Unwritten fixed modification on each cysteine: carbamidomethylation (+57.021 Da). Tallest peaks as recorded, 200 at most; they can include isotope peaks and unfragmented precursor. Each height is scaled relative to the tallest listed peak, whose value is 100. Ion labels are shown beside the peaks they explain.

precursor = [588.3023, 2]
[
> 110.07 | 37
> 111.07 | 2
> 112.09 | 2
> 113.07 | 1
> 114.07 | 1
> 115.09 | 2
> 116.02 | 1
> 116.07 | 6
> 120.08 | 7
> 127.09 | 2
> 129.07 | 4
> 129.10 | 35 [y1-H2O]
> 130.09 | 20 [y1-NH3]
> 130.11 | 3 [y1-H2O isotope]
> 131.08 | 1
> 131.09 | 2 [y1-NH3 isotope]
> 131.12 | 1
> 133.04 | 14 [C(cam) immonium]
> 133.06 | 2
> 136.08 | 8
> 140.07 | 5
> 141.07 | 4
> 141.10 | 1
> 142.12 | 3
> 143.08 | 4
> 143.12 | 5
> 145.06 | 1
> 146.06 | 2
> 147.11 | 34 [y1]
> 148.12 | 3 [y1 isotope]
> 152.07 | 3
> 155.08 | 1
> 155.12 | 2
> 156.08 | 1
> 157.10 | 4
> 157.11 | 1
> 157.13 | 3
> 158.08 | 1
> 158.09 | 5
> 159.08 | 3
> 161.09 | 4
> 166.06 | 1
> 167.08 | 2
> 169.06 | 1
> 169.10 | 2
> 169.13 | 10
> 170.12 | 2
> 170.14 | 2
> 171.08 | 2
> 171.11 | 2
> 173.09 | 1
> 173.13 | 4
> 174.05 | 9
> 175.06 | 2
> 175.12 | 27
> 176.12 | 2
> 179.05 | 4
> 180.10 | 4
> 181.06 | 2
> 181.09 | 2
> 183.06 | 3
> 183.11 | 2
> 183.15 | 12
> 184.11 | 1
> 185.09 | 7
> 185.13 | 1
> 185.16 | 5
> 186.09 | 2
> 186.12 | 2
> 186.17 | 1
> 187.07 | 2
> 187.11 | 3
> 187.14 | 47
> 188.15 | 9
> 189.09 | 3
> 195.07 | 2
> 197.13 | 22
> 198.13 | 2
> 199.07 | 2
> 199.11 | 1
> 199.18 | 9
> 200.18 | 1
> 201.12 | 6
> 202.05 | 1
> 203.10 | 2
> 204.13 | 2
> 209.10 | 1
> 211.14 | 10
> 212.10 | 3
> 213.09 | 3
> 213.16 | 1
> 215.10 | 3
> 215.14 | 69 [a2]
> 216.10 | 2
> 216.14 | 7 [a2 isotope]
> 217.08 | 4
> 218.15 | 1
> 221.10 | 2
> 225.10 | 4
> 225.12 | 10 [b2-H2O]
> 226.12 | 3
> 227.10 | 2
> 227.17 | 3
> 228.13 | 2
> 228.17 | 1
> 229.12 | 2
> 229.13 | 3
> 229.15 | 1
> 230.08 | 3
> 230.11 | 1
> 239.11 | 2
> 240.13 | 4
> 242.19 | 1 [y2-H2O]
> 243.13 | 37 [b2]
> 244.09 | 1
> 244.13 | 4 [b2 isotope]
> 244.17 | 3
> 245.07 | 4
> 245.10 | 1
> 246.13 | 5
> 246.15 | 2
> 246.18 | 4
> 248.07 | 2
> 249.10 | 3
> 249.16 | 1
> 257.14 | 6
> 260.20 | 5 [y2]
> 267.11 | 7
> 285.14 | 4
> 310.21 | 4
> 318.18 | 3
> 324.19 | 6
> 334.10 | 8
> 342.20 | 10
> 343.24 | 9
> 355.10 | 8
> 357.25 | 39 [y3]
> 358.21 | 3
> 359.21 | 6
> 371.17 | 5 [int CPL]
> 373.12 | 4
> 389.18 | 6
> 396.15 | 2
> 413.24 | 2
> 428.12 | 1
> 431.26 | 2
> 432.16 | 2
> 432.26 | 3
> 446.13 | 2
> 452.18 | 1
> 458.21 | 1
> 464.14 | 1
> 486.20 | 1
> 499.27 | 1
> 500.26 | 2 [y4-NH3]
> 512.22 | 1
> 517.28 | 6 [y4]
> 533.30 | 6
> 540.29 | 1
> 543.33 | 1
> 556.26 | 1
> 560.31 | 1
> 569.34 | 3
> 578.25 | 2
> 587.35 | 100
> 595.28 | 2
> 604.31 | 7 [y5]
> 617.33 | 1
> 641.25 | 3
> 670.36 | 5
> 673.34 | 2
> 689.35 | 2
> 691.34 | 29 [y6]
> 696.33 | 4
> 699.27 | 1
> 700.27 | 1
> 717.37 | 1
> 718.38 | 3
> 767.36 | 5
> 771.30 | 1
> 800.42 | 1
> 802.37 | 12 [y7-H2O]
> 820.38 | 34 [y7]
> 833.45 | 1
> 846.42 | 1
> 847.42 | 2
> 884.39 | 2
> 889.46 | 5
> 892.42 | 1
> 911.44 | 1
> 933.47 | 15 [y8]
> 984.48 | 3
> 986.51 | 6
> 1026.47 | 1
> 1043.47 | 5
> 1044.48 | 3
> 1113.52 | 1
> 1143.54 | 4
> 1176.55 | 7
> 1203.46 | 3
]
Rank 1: ELIESSCPLK
Posterior probability: 99%
Mods: only the fixed ones
Elemental formula: C50H86N12O18S
Calculated mass: 1174.5904 Da
Precursor mass error: -0.3 ppm
Matched intensity: 34%
Cleavages seen: 8 of 9
Residues the ladder does not order: E1-L2

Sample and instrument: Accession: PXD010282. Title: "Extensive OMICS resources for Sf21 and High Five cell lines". Organisms in this study: Spodoptera frugiperda and Trichoplusia ni. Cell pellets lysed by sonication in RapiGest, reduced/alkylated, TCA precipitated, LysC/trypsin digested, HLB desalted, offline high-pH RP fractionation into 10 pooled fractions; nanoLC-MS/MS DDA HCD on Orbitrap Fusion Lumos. Experimental condition: strain: Sf21; material: cells; extract: tryptic peptides, high pH reversed-phase prefractionated; method: MaxQuant Andromeda peak list, HCD FTMS. Cleavage enzyme: trypsin. Multiply charged fragments may be listed at their singly charged m/z, since the data were charge-deconvoluted.